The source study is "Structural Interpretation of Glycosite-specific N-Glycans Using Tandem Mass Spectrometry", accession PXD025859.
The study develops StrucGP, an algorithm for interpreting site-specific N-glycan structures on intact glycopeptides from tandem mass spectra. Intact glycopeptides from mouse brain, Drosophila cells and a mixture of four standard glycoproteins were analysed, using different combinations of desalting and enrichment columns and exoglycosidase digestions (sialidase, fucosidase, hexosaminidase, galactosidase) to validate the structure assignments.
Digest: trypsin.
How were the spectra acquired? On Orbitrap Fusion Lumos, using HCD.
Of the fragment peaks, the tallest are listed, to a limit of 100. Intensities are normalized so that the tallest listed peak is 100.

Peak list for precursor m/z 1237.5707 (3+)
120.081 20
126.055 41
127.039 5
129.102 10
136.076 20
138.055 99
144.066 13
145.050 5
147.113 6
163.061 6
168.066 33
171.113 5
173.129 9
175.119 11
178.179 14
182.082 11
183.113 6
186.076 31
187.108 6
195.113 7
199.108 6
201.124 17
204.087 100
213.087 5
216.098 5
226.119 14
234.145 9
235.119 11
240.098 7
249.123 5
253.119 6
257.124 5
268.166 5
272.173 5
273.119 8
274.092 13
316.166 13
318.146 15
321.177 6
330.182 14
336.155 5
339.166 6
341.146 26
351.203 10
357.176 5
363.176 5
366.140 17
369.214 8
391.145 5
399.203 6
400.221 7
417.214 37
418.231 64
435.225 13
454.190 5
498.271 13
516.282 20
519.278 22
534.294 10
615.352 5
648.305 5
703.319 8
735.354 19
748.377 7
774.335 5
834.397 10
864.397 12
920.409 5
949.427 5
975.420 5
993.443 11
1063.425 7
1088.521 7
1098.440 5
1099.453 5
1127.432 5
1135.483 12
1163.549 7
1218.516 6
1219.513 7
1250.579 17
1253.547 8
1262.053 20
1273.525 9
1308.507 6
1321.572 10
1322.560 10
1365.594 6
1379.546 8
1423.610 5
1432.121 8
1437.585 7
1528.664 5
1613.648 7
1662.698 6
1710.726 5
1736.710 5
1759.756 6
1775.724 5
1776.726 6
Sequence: VTFSVVSQPQDPHQGSLQSC[Carbamidomethyl]YDSGLEESETPSSK
Match confidence: confident, 99%
Elemental formula: C156H240N42O61S | Error: +5.7 ppm | Share of listed intensity explained: 41% | Backbone bonds with an ion: 18 of 33 | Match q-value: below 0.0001 | Precursor neutral mass: 3709.690 Da | Residues the ladder does not order: V1-T2, F3-S4, V6-Q8, P9-D11, P12-Q18, S19-C20, G24-L25, S28-E29
Fragment annotation: 418.231 -> y4, 417.214 -> b4-H2O, 341.146 -> int. PQD, 519.278 -> y5, 136.076 -> immonium Y, 1262.053 -> y23++, 516.282 -> b5-H2O, 120.081 -> immonium F, 735.354 -> y7, 1250.579 -> y12, 201.124 -> b2, 318.146 -> int. TFS-H2O, 330.182 -> b3-H2O, 435.225 -> b4, 864.397 -> y8, 993.443 -> y9, 534.294 -> b5, 129.102 -> y1-H2O, 173.129 -> a2, 234.145 -> y2, 273.119 -> int. QGS, 1253.547 -> y23-NH3++, 703.319 -> int. PQDPHQ, 1432.121 -> y26++, 1163.549 -> y11, 400.221 -> y4-H2O, 1088.521 -> y10-H2O, 1776.726 -> y16 M+1, 1365.594 -> y13, 183.113 -> b2-H2O, 147.113 -> y1, 321.177 -> y3, 1528.664 -> y14, 1423.610 -> y26-NH3++, 1775.724 -> y16, 975.420 -> y9-H2O, 336.155 -> int. TFS, 615.352 -> b6-H2O, 363.176 -> int. PHQ